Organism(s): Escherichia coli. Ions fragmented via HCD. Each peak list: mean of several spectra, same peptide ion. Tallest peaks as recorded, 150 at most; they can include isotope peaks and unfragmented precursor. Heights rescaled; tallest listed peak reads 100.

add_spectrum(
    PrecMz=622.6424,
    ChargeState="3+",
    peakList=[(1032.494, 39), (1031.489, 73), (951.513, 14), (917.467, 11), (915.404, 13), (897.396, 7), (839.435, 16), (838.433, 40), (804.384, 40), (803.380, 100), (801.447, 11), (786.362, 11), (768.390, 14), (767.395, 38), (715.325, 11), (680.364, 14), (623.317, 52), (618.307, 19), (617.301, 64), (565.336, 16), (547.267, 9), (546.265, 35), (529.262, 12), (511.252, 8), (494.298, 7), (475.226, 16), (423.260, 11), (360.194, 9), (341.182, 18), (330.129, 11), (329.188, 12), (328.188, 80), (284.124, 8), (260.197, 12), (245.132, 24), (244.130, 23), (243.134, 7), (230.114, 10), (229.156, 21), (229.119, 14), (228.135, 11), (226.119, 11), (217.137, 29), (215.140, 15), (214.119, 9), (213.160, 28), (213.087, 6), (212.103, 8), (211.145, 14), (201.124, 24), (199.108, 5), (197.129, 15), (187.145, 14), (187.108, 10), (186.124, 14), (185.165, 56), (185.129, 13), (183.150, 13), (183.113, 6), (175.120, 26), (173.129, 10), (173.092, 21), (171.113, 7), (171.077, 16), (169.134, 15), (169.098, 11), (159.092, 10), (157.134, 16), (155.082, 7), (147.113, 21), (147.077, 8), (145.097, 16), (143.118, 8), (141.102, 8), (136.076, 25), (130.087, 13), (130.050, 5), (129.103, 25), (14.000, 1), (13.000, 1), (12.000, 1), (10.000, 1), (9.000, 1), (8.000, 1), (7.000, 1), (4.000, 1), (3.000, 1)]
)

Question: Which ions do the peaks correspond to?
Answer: 129.103 y1-H2O; 130.087 y1-NH3; 136.076 immonium Y; 145.097 a2; 147.113 y1; 155.082 b2-H2O; 173.092 b2; 214.119 internal GVG; 226.119 b3-H2O; 244.130 b3; 260.197 y2; 330.129 internal EAE; 423.260 y3; 494.298 y4; 511.252 b6-H2O; 529.262 b6; 565.336 y5; 680.364 y6; 715.325 b8; 767.395 y7; 768.390 y7 isotope; 786.362 b9; 803.380 y16-NH3(2+); 838.433 y8; 839.435 y8 isotope; 897.396 b10-H2O; 915.404 b10; 951.513 y9

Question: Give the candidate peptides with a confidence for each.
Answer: TAAEGVGEAELASDAAYLK (prob. 0.99)

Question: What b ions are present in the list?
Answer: b2, b3, b6, b8, b9 and b10.

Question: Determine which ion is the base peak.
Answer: m/z 803.380: y16-NH3(2+), the last 16 residues (EGVGEAELASDAAYLK), charge 2+ after loss of ammonia.

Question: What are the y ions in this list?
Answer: y1, y2, y3, y4, y5, y6, y7, y8 and y9.